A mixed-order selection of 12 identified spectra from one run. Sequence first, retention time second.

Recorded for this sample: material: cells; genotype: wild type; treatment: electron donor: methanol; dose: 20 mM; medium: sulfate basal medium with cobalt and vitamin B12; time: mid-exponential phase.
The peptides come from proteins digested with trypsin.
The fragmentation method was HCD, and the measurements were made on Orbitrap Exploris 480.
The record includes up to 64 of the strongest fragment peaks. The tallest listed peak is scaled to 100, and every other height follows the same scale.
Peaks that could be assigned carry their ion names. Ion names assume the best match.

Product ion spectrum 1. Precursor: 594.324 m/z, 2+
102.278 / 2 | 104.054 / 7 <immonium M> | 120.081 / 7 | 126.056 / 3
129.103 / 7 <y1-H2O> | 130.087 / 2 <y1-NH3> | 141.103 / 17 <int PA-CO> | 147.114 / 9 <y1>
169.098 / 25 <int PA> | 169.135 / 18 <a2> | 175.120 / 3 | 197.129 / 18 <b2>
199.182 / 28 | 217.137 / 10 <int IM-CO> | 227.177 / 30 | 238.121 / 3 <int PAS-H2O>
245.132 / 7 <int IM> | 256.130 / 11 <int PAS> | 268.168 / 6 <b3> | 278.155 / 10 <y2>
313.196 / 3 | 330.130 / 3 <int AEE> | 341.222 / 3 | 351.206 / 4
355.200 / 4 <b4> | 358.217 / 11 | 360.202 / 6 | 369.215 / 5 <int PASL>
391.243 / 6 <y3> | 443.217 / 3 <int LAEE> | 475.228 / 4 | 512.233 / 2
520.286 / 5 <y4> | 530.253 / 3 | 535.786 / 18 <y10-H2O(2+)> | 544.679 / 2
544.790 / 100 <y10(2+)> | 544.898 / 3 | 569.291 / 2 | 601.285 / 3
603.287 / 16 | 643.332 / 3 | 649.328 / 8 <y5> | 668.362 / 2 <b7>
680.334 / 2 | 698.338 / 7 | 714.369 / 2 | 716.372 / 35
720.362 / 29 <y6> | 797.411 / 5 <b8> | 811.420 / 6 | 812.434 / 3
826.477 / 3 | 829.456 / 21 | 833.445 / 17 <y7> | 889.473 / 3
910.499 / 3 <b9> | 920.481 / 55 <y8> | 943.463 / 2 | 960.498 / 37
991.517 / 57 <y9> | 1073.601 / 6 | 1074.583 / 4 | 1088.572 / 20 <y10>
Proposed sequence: VPASLAEEIMK (prob. 99%)
tR = 30.6 min

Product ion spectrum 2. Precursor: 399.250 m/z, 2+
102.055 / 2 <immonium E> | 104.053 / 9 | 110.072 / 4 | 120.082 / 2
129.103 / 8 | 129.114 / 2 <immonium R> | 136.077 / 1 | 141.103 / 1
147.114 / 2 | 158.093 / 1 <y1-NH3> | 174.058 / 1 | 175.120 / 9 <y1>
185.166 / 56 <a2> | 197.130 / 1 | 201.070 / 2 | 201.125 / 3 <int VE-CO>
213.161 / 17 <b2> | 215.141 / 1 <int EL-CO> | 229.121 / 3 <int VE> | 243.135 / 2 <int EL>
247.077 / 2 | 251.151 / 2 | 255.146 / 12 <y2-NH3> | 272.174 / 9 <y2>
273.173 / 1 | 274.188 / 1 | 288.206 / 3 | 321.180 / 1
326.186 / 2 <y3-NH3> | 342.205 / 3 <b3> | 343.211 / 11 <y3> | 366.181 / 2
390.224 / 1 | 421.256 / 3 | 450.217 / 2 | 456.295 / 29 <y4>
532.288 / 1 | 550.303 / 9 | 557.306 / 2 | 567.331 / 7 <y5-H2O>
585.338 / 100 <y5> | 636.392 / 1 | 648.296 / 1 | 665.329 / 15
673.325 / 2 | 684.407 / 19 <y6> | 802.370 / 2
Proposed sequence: LVELAPR (prob. 99%)
tR = 18.0 min

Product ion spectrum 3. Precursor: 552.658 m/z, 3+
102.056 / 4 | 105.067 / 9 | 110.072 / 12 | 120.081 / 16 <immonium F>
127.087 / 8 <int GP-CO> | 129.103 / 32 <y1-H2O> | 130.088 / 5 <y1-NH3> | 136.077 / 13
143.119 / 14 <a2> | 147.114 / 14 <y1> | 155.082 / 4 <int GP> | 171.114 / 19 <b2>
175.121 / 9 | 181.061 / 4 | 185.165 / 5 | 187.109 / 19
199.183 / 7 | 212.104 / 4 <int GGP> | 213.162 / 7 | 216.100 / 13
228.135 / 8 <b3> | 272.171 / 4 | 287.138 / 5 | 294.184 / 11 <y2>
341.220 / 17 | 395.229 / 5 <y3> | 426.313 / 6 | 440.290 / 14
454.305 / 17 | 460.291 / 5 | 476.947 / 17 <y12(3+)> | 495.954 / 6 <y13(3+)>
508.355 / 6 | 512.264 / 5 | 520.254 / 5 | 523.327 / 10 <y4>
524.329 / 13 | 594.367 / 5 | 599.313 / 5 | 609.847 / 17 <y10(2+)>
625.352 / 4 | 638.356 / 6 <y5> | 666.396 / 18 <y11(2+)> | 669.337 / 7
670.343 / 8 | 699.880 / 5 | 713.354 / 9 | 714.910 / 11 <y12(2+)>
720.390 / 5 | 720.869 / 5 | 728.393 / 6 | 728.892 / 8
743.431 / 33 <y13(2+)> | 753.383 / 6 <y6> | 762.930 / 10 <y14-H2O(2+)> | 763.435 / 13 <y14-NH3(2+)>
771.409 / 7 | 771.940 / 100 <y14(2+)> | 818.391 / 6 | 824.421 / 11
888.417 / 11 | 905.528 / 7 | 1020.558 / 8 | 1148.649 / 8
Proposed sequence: LGGPLLRPVDDKTFK (prob. 99%)
tR = 23.7 min

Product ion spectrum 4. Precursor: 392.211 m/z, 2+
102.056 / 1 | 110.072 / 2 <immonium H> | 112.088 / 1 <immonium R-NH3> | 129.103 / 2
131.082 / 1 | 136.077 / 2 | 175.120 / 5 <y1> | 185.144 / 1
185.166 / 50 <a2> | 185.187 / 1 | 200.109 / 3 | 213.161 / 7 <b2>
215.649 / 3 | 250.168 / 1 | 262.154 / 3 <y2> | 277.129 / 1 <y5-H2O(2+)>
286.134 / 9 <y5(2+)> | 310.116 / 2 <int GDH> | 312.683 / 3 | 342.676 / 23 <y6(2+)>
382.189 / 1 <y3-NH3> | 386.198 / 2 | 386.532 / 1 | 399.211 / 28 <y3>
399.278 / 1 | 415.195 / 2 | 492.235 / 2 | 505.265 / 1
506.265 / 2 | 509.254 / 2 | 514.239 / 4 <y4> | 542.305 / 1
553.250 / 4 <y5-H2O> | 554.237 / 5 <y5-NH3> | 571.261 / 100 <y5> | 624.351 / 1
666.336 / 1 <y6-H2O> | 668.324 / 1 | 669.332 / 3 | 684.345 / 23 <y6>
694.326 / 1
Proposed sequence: VIGDHSR (prob. 99%)
tR = 6.9 min

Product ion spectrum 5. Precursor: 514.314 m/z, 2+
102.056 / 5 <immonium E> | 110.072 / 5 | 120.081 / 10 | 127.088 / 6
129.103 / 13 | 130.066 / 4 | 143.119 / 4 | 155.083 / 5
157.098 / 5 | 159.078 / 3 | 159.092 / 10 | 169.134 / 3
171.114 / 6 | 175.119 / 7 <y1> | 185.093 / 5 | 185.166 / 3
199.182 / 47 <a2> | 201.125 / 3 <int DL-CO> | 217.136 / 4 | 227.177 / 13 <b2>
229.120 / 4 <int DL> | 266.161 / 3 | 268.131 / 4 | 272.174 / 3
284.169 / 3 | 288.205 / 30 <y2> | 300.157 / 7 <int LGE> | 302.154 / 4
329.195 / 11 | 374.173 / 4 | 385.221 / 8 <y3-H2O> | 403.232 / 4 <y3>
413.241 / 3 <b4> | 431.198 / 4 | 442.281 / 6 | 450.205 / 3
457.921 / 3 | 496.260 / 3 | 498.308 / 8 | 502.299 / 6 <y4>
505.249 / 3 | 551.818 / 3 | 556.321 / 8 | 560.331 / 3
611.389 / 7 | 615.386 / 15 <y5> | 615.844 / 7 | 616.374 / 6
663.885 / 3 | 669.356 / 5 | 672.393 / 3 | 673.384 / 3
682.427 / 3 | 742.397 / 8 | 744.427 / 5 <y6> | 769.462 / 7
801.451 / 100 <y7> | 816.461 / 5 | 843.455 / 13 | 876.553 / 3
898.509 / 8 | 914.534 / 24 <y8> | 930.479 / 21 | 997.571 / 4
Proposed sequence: ILGELVDLR (prob. 99%)
Likely also present: IGPFEVESALITHK, charge 3, m/z 514.29; its peaks: b2 171.114, y4 498.308, y5 611.389, y6 682.427, y7 769.462, y8 898.509, y9 997.571
tR = 32.6 min

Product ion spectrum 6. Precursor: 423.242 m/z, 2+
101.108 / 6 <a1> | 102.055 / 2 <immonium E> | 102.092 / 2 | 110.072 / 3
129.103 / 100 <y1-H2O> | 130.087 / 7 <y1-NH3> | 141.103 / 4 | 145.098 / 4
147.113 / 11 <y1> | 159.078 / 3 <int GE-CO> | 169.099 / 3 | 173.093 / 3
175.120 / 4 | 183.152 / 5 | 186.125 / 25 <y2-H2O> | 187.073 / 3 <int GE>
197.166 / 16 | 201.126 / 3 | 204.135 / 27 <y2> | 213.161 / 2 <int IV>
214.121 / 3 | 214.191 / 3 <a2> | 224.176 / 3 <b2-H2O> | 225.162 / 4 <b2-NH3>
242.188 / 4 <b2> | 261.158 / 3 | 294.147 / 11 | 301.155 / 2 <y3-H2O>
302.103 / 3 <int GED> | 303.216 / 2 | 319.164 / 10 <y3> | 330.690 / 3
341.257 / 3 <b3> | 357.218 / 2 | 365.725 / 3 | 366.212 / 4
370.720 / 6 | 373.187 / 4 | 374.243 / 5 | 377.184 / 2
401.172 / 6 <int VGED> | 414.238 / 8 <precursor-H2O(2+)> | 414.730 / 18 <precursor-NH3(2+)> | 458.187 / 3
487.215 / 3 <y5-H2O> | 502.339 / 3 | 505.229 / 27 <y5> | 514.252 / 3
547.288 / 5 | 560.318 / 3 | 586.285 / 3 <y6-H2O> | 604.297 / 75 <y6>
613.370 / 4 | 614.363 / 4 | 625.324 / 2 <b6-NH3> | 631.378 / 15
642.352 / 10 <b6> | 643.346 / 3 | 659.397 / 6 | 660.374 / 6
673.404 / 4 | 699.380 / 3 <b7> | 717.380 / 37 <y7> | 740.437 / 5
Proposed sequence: KIVGEDGK (prob. 99%)
tR = 7.3 min

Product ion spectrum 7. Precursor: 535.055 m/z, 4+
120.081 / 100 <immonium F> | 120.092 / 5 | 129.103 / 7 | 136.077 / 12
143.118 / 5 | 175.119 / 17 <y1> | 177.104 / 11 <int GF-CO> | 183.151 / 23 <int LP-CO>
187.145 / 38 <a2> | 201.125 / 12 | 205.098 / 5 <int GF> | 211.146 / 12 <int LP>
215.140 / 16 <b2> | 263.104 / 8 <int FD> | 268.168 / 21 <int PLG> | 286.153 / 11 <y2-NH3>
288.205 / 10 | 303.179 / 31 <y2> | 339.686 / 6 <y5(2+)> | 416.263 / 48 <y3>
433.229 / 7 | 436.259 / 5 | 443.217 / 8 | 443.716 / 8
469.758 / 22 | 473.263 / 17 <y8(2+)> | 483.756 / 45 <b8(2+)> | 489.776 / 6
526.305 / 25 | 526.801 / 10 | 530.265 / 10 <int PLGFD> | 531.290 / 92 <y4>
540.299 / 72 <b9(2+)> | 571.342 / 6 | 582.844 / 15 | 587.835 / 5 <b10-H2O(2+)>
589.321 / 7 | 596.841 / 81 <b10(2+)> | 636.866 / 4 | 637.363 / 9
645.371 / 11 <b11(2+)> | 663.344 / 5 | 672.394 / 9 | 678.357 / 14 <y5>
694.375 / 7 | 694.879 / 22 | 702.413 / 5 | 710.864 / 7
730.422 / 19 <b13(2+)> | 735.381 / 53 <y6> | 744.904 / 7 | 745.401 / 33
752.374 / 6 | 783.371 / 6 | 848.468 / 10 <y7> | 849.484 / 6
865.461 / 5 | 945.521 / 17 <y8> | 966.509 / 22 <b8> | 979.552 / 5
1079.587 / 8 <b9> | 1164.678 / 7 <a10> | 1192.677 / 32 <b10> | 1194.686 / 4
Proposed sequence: TLETIRDHLLPLGFDIQR (prob. 99%)
tR = 37.4 min

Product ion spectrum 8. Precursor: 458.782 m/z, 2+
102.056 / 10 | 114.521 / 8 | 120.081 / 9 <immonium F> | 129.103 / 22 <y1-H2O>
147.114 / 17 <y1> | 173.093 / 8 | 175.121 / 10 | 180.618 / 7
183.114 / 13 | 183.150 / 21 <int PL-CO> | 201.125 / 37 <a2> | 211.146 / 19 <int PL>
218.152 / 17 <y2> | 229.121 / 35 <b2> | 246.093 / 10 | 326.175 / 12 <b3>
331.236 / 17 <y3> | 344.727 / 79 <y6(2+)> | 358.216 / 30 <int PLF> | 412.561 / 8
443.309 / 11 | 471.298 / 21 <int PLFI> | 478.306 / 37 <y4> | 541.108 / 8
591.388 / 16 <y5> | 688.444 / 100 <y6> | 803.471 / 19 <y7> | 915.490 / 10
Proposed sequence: IDPLFIAK (prob. 99%)
tR = 30.2 min

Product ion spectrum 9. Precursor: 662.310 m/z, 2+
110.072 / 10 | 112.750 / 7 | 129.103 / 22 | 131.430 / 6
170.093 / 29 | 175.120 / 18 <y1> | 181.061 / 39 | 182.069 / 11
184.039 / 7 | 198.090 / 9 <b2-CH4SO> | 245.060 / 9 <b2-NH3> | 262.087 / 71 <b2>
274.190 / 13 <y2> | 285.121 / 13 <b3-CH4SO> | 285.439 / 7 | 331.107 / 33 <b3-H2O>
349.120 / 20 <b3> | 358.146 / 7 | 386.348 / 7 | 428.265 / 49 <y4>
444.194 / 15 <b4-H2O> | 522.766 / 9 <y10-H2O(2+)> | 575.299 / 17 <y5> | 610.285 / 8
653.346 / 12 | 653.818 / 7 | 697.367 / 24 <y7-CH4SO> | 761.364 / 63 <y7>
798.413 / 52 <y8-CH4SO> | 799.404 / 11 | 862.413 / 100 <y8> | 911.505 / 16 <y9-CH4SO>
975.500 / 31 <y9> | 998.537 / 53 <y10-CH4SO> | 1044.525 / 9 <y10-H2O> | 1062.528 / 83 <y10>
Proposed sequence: NM[+15.9949]SLTGEM[+15.9949]PGVR (prob. 99%)
tR = 14.7 min

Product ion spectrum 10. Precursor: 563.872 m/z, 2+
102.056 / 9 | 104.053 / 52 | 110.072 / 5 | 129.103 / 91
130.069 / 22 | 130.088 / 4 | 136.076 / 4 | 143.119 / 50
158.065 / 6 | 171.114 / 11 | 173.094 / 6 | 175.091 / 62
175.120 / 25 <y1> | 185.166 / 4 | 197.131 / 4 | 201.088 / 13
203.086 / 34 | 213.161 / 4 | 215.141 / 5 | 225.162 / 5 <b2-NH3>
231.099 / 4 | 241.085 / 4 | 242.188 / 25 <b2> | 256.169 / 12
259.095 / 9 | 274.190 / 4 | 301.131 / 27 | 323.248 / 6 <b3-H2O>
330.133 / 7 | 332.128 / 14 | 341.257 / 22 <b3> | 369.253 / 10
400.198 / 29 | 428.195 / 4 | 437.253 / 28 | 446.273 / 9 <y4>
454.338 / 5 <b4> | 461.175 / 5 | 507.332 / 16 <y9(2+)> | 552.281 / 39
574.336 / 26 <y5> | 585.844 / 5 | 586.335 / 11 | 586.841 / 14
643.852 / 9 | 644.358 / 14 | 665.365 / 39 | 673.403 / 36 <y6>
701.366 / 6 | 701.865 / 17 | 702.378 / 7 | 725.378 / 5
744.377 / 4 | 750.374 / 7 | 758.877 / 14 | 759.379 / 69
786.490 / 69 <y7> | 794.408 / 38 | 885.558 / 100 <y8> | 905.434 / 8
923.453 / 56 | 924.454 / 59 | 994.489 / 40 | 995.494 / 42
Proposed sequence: LKVLVQGLTR (prob. 99%)
Likely also present: MAEEIDYVR, charge 2, m/z 563.27; its peaks: b2 203.086, y2 274.190, b3 332.128, y3 437.253, b4 461.175, y4 552.281, y5 665.365, y6 794.408, y7 923.453, y8 994.489
tR = 22.3 min

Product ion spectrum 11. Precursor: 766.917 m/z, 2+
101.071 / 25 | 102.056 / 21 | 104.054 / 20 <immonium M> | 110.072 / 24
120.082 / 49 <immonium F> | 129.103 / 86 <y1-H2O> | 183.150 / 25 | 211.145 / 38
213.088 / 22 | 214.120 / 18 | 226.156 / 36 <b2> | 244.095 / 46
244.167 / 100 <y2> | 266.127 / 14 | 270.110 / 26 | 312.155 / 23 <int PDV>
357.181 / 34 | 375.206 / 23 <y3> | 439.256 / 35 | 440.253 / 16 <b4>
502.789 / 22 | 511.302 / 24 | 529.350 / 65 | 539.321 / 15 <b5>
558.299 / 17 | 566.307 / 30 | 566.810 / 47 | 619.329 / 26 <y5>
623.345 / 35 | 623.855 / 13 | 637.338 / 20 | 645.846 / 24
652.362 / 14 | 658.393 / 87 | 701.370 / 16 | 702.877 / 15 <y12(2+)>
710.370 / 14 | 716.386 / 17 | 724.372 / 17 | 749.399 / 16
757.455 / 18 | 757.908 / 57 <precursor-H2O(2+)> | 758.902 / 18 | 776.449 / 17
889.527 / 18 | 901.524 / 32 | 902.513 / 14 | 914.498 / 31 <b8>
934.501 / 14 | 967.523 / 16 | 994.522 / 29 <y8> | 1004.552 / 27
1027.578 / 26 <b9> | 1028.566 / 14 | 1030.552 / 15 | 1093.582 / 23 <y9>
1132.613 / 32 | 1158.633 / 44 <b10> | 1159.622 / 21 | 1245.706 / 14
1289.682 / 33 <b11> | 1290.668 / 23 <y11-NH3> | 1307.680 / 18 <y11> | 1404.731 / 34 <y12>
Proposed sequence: KPDVVFLDIMMPK (prob. 99%)
tR = 39.9 min

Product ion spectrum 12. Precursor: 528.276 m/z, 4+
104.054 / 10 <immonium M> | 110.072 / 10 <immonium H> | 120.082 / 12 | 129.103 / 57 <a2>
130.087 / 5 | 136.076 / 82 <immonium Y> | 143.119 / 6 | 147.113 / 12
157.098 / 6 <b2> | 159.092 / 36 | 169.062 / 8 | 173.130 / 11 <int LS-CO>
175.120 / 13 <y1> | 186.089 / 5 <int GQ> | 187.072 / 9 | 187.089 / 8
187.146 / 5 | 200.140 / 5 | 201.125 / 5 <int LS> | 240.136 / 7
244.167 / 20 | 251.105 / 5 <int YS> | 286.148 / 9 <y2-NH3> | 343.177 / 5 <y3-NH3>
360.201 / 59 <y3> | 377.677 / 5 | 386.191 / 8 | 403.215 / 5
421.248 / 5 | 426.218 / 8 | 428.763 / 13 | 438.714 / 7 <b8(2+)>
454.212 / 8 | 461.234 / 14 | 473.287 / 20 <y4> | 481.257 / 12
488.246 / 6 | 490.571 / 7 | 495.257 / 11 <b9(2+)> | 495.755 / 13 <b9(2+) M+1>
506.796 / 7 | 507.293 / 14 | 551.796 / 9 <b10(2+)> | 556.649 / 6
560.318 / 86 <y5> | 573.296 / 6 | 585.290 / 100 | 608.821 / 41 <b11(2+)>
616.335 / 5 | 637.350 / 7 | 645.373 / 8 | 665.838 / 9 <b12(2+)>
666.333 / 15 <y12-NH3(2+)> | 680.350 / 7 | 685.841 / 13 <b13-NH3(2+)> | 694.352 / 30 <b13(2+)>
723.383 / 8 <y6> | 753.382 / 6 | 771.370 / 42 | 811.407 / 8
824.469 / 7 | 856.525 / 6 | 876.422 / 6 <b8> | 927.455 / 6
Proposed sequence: GVMLSHHNILNNGYSIGQR (prob. 99%)
tR = 23.6 min